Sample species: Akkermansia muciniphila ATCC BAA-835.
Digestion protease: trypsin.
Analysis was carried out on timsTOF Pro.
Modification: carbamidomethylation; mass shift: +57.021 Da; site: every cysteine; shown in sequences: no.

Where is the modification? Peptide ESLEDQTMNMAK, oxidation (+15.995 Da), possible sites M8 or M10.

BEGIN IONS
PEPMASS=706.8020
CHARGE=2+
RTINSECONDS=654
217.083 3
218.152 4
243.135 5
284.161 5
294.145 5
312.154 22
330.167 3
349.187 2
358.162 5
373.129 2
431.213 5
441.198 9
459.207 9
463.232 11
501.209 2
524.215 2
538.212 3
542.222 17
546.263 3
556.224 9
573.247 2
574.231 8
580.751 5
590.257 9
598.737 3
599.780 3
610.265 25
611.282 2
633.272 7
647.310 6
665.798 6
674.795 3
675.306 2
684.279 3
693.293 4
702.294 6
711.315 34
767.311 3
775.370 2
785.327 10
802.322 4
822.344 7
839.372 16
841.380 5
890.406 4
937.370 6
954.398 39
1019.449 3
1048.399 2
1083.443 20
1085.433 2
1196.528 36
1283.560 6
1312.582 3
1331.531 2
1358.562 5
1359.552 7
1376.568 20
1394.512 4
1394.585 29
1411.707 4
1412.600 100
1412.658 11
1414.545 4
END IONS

The position is M8, as in ESLEDQTM[+15.9949]NMAK. y3+ at 349.187 and y4+ at 463.232 can be explained by M8 but not by M10.

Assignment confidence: 98%
Peak assignments:
| m/z | ion |
|---|---|
| 1412.600 | p+ |
| 954.398 | y8+ |
| 1196.528 | y10+ |
| 711.315 | y6+ |
| 610.265 | y5+ |
| 312.154 | b3-H2O+ |
| 1083.443 | y9+ |
| 542.222 | y9++ |
| 839.372 | y7+ |
| 463.232 | y4+ |
| 785.327 | b7-H2O+ |
| 441.198 | b4-H2O+ |
| 556.224 | b5-H2O+ |
| 459.207 | b4+ |
| 590.257 | y10-NH3++ |
| 574.231 | b5+ |
| 822.344 | y7-NH3+ |
| 633.272 | y11-H2O++ |
| 1283.560 | y11+ |
| 937.370 | y8-NH3+ |
| 702.294 | b6+ |
| 243.135 | internal LE |
| 431.213 | a4+ |
| 358.162 | internal LED |
| 890.406 | y8-CH4SO+ |
| 693.293 | y6-H2O+ |
| 218.152 | y2+ |
| 684.279 | b6-H2O+ |
| 217.083 | b2+ |
| 330.167 | b3+ |
| 1019.449 | y9-CH4SO+ |
| 775.370 | y7-CH4SO+ |
| 349.187 | y3+ |